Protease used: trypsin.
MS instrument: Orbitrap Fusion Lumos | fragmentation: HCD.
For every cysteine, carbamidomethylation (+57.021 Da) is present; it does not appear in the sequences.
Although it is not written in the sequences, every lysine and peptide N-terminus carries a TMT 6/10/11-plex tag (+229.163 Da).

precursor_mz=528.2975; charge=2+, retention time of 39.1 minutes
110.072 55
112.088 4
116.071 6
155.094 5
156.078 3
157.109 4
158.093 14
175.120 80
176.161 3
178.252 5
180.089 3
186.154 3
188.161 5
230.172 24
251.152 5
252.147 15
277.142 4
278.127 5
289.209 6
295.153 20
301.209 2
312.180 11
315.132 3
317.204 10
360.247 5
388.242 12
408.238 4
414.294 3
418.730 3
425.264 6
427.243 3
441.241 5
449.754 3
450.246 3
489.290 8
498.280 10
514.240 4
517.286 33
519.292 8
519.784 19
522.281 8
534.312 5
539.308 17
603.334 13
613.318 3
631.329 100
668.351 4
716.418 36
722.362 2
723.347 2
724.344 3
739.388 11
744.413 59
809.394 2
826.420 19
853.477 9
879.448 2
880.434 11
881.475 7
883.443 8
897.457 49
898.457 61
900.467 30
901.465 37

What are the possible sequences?
SAENLHR
Match probability: 99%

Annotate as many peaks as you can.
175.120 y1; 312.180 y2; 425.264 y3; 539.308 y4; 668.351 y5; 739.388 y6; 317.204 b1; 388.242 b2; 517.286 b3; 631.329 b4; 744.413 b5; 881.475 b6; 441.241 b6(2+); 157.109 y1-H2O; 158.093 y1-NH3; 295.153 y2-NH3; 408.238 y3-NH3; 522.281 y4-NH3; 722.362 y6-NH3; 613.318 b4-H2O; 289.209 a1; 360.247 a2; 489.290 a3; 603.334 a4; 716.418 a5; 853.477 a6; 519.292 p-H2O(2+); 519.784 p-NH3(2+); 251.152 int LH; 315.132 int AEN; 110.072 imm. H; 112.088 imm. R-NH3; 230.172 tag ion